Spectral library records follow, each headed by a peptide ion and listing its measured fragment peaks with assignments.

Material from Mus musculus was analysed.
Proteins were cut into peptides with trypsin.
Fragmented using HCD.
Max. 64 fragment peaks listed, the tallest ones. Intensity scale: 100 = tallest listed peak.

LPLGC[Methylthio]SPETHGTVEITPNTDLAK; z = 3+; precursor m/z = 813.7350
120.081 12
127.086 13
129.102 26 y1-H2O+
130.086 12 y1-NH3+
136.075 10
147.113 23 y1+
173.128 11
175.119 24
183.149 74 a2+
185.165 48
207.989 26
208.003 37
208.012 13
211.144 67 b2+
212.102 14
213.159 56
215.138 11
218.150 14 y2+
229.118 20
264.047 30
300.154 11 internal DLA
303.290 19
331.233 12 y3+
388.241 21
391.234 29
428.177 15 internal PNTD
567.263 25
567.765 49
620.277 12 b12++
677.790 19
705.897 27
706.397 100
733.367 13
734.370 21
734.833 12
758.405 64 y7+
770.358 11
773.350 12
776.037 30 y22+++
804.828 17
849.422 10
859.453 40 y8+
911.961 18 y17++
918.370 11
955.476 17 y18++
972.539 23 y9+
1012.479 16
1017.432 12
1018.422 12
1049.477 12 y20-H2O++
1058.485 72 y20++
1094.056 10
1101.579 30 y10+
1112.523 12
1113.524 19
1115.026 40 y21++
1163.561 12 y22++
1184.565 23
1200.640 15 y11+
1257.521 14
1313.607 14
1314.604 19
1358.717 28 y13+
1413.679 13
Confidence in the match: 99%

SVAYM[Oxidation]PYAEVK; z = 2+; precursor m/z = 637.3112
141.102 8
147.113 12 y1+
159.113 67 a2+
169.097 14 b2-H2O+
175.119 9
178.225 7
187.108 46 b2+
201.123 5 internal EV-CO
207.113 14 internal AY-CO
226.118 6
229.118 11 internal EV
230.081 15
235.108 10 internal AY
244.093 5
246.181 13 y2+
252.134 4
258.145 28 b3+
260.088 6
270.145 8
301.187 8
304.162 5
311.106 7 internal YM[Oxidation]
323.172 5
332.161 5 internal PYA
375.223 4 y3+
382.144 8 internal AYM[Oxidation]
393.213 5 a4+
402.162 5
421.207 6 b4+
427.209 9 y7++
433.205 4
438.272 4
445.242 5
446.262 8 y4+
461.203 16 internal PYAE
466.240 11
474.760 7
532.277 5
546.288 26
560.275 9 internal PYAEV
605.815 5
628.319 15
706.377 100 y6+
761.388 8
783.930 5
784.434 5
784.846 4
789.415 16 y7-CH4SO+
830.405 6
853.412 29 y7+
874.466 8
876.448 6
932.468 7
933.470 20
948.516 6
952.476 11 y8-CH4SO+
1003.501 8
1004.507 12
1016.472 18 y8+
1023.513 21 y9-CH4SO+
1087.512 36 y9+
1095.606 5
1105.556 13
1176.594 7
Confidence in the match: 99%

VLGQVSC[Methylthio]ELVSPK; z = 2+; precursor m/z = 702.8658
147.113 16 y1+
159.092 15
170.060 7
175.119 11
178.230 15
185.165 78 a2+
186.087 25 internal GQ
187.144 32
197.128 8
201.123 12
213.160 45 b2+
215.139 27 internal EL-CO
229.118 16
243.134 11 internal EL
244.166 31 y2+
256.145 7
260.196 11
270.181 7 b3+
284.139 16
285.156 8 internal GQV
287.208 12
299.171 17 internal LGQ
331.197 35 y3+
342.202 23 internal ELV
343.234 7
361.198 8
361.244 15
370.245 8 a4+
398.241 20 b4+
425.240 33
430.266 9 y4+
443.250 24
457.211 9
538.206 19
538.324 11
543.350 7 y5+
578.231 7
630.265 9
653.842 17
686.810 11
733.390 7
805.366 10
821.388 16 y7+
848.441 10
861.445 7
908.421 86 y8+
920.508 7
932.488 7
938.343 17
991.546 8
1007.489 65 y9+
1047.515 7
1048.518 16
1075.404 21
1076.550 9
1135.558 10 y10+
1161.603 15
1175.541 9 y11-NH3+
1177.606 12
1188.492 8
1191.574 35
1192.570 100 y11+
1259.526 11
1305.647 7 y12+
Confidence in the match: 99%